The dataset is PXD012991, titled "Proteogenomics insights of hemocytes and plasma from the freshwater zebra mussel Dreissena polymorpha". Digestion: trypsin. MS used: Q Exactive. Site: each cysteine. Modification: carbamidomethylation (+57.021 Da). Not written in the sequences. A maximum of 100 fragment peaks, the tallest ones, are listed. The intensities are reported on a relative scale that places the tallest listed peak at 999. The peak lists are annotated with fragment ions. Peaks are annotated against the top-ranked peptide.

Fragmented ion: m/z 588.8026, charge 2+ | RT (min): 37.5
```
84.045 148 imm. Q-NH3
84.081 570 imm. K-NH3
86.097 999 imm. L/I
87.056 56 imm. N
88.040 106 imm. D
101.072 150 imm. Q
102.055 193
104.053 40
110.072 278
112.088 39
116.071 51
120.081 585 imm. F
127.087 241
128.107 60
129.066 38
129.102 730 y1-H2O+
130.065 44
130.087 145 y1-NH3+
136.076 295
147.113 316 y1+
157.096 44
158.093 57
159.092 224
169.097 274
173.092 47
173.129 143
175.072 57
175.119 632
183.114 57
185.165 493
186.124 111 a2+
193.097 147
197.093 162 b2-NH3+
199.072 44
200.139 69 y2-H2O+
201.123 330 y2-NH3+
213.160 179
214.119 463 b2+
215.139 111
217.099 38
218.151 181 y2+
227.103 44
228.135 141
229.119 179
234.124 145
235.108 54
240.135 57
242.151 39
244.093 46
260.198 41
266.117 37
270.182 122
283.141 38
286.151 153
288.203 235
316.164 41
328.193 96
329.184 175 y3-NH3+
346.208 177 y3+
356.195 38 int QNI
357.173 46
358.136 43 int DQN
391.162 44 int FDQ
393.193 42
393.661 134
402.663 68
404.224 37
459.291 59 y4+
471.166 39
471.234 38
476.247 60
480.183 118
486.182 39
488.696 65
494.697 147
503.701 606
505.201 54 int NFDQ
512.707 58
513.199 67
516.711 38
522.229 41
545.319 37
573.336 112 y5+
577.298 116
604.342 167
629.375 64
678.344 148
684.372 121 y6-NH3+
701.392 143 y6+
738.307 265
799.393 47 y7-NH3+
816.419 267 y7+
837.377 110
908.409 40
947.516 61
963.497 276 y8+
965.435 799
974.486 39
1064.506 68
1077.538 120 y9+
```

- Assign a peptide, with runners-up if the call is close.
  VNFDQNIQAK
Estimated confidence: confident